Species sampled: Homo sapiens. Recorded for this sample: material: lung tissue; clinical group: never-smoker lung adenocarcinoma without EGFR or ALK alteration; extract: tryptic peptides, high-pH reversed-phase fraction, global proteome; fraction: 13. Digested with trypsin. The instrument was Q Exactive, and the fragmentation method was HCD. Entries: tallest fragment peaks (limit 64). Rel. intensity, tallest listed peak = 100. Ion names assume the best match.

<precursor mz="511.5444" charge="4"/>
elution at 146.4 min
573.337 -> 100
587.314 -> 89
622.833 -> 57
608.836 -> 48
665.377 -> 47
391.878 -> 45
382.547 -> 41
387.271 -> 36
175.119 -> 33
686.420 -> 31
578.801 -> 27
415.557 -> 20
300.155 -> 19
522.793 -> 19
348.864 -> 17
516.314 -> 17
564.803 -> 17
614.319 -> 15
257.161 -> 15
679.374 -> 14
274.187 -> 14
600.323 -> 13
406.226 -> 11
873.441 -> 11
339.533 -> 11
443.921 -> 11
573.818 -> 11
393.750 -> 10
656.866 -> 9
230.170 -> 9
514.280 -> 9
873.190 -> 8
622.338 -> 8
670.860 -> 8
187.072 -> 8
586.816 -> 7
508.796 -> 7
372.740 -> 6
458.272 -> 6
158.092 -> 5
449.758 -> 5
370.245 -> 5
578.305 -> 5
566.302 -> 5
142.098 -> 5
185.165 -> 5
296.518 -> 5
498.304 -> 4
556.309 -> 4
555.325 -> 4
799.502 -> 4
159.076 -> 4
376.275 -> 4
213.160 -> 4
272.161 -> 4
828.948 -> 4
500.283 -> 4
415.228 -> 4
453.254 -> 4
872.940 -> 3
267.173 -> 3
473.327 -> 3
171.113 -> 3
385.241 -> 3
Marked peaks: y1 +R at 175.119; y2 +V at 274.187; y3 +I at 387.271; y4 +E at 516.314; y5 +G at 573.337; y6 +L at 686.420; y7 +L at 799.502; y14+++ at 556.309; b2++ +(+229.16)-FR at 267.173; b4++ +PR at 393.750; b5++ +E at 458.272; b6++ +E at 522.793; b6+++ at 348.864; b7++ +E at 587.314; b7+++ at 391.878; b8++ +A at 622.833; b8+++ at 415.557; b9++ +L at 679.374; b9+++ at 453.254; b12++ +LGE at 828.948; y1-NH3 at 158.092; y2-NH3 at 257.161; y3-NH3 at 370.245; y4-H2O at 498.304; y5-H2O at 555.325; b4-NH3++ at 385.241; b5-NH3++ at 449.758; b6-NH3++ at 514.280; b7-H2O++ at 578.305; b7-NH3++ at 578.801; b8-NH3++ at 614.319; b9-NH3++ at 670.860; int(GE-CO) at 159.076; int(LG) at 171.113; int(IV-CO) at 185.165; int(GE) at 187.072; int(IV) at 213.160; int(LGE) at 300.155; cleaved tag at 230.170
Proposed peptides:
1. (+229.16)-FRPREEEALLGEIVR, 99%
Molecular formula: C88[13C]4H152N25[15N]O26
Theoretical neutral mass: 2042.1476 Da
Error: +0.5 ppm
Bond coverage: 13 of 14
Protein: Ras-interacting protein 1 (RASIP1, Q5U651)